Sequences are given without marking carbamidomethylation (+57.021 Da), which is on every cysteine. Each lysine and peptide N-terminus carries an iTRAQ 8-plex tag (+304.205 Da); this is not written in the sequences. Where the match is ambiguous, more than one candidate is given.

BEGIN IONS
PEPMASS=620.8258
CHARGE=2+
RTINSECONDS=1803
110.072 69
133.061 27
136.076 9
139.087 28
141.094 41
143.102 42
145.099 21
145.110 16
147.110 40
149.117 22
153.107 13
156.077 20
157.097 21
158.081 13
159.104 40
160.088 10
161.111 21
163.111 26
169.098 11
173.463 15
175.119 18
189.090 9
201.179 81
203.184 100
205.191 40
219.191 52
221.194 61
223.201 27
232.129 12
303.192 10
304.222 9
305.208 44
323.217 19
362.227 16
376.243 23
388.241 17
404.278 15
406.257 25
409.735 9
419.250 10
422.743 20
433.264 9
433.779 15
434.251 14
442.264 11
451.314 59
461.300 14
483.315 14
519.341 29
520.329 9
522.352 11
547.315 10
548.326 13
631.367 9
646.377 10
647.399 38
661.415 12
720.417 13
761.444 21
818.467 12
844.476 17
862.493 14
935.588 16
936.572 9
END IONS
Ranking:
1. TLQNTM(+15.99)VN (prob. 90%)
Mods: oxidation on M6; Elemental formula: C44[13C]7H89N14[15N]O18S; Explained intensity: 12%; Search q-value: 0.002; Observed mass: 1239.637 Da; Termini: one end was not made by the enzyme; Order taken from the database: none
Peak labels:
y1 133.061
y2 232.129
b1 406.257
b2 519.341
b3 647.399
b4 761.444
b5-H2O 844.476
b5 862.493

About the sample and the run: organism=Sus scrofa domesticus. Sample conditions: run type: fraction series; strain: Duroc x Landrace x Large White crossbred; material: longissimus dorsi skeletal muscle; multiplexed diets: control (1.31% lysine), lysine deficiency (0.83% lysine), lysine rescue, pooled reference; fraction: 14. The digest was prepared with trypsin. The instrument in this experiment was Orbitrap Fusion; ions were fragmented by HCD.